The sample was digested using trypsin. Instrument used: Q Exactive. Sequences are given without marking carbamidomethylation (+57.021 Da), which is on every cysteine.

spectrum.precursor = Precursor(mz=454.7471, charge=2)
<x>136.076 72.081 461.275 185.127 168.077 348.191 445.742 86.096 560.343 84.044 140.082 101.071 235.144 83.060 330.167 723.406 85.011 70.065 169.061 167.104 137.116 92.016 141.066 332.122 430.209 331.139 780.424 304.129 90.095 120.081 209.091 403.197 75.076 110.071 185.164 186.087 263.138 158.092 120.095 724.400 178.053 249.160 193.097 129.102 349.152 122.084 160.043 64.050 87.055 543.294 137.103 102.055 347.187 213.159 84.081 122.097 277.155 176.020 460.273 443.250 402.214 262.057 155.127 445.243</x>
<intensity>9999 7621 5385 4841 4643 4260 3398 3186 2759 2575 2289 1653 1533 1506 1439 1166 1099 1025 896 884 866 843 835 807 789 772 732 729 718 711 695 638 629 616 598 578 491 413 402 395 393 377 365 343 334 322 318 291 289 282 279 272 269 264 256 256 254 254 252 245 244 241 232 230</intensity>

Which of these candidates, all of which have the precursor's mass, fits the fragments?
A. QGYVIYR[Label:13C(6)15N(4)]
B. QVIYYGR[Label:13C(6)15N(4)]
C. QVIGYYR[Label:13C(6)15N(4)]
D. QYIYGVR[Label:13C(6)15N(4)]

(A)

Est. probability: 99%
Explained peaks: immonium V = 72.08 | immonium Q-17 = 84.04 | immonium L/I = 86.10 | a1 = 101.07 | immonium Y = 136.08 | a2 = 158.09 | b2-18 = 168.08 | b2-17 = 169.06 | y1 = 185.13 | int. VI-28 = 185.16 | b2 = 186.09 | int. VI = 213.16 | int. YV-28 = 235.14 | int. IY-28 = 249.16 | int. YV = 263.14 | int. IY = 277.16 | b3-18 = 331.14 | b3-17 = 332.12 | y2 = 348.19 | b3 = 349.15 | b4-18 = 430.21 | parent-18^2+ = 445.74 | y3 = 461.28 | b5-18 = 543.29 | y4 = 560.34 | y5 = 723.41 | y6 = 780.42